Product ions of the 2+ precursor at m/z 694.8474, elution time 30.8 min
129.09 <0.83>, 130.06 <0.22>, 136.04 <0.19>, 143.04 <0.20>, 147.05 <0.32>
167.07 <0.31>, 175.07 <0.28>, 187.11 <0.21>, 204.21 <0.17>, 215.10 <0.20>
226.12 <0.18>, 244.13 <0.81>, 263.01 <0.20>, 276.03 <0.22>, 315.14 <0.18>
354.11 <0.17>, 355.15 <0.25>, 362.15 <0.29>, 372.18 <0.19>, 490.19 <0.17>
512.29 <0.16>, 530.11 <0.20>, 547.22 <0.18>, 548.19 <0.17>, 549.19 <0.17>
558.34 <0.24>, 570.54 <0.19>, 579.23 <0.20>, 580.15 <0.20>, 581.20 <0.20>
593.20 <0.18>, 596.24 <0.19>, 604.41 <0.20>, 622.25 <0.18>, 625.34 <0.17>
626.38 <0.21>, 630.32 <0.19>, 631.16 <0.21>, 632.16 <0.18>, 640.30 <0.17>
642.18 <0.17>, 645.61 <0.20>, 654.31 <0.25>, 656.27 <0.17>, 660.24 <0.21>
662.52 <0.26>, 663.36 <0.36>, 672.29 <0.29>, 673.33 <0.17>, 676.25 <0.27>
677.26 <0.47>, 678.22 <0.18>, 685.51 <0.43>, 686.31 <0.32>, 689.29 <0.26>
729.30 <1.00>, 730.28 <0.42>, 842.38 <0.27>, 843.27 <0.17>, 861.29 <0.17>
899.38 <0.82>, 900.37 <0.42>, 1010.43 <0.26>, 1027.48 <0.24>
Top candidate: VDM[Oxidation]QGIGNSVQPK (near certain, 99%)
Formula: C57H97N17O21S | Monoisotopic mass: 1387.6766 Da | Mass error: +2.6 ppm | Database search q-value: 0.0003 | From protein: Uncharacterized protein (A0A913XCN4) | Residues: 222-234
Annotation: 129.09 is y1-H2O; 147.05 is y1; 187.11 is a2; 215.10 is b2; 226.12 is y2-H2O; 244.13 is y2; 354.11 is y3-H2O; 355.15 is y3-NH3; 362.15 is b3; 372.18 is y3; 490.19 is b4; 530.11 is b5-NH3; 547.22 is b5; 558.34 is y5; 642.18 is b6-H2O; 654.31 is y6-H2O; 660.24 is b6; 672.29 is y6; 673.33 is y6 M+1; 685.51 is parent-H2O^2; 689.29 is a7; 729.30 is y7; 730.28 is y7 M+1; 842.38 is y8; 843.27 is y8 M+1; 899.38 is y9; 900.37 is y9 M+1; 1010.43 is y10-NH3; 1027.48 is y10

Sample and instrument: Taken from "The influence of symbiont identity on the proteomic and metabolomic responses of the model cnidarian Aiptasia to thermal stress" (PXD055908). Organism: Exaiptasia diaphana. Sample details: material: host tissue fraction (symbionts removed). Protein cleavage by trypsin. Peptides were fragmented with HCD and the spectra were recorded on Orbitrap Fusion Lumos. The fragment scans are low resolution (about ±0.5 m/z).